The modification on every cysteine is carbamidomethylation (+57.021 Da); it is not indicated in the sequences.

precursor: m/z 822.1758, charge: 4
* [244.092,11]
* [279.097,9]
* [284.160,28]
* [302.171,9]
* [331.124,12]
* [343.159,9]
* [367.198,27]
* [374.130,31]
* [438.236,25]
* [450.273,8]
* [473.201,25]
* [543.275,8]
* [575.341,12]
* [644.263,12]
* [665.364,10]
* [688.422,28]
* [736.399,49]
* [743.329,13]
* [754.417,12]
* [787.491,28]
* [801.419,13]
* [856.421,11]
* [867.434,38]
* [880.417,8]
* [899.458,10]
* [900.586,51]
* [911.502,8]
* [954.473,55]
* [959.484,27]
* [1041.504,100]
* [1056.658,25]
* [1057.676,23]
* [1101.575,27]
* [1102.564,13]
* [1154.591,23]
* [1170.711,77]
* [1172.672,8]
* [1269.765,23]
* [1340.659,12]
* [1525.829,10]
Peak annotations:
ion	m/z
y3	367.198
y4	438.236
y6	665.364
y7	736.399
y8	867.434
y9	954.473
y10	1041.504
y11	1154.591
y13	1340.659
y17^2	880.417
b3	302.171
b9	959.484
b14	1525.829
b3-18	284.160
b14-18^2	754.417
int(DQ)	244.092
int(YD)	279.097
int(DQV)	343.159
Peptide candidates:
1. TTVLAMDQVPRVTIAQGYDALSSMANIAGYK selected as M+1 90%
PTMs: none; Elemental formula: C143H234N38O46S2; Calculated mass: 3283.6581 Da; Matched intensity: 50%; Backbone bonds with an ion: 12 of 30; Source protein: NAD(P) transhydrogenase, mitochondrial (NNT, Q13423); Location: 172-202; Taxon: Homo sapiens; Order not shown by the fragments: T1-V3, L4-V9, P10-I14, A15-Y18, D19-A20, N26-I27, G29-K31

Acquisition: This one is from Homo sapiens. Sample details: strain: U2OS; treatment: hydroxyurea; time: 2 h; extract: His10-SUMO-2 conjugate purification (denaturing). For digestion, trypsin was used. Fragment ions were generated by HCD.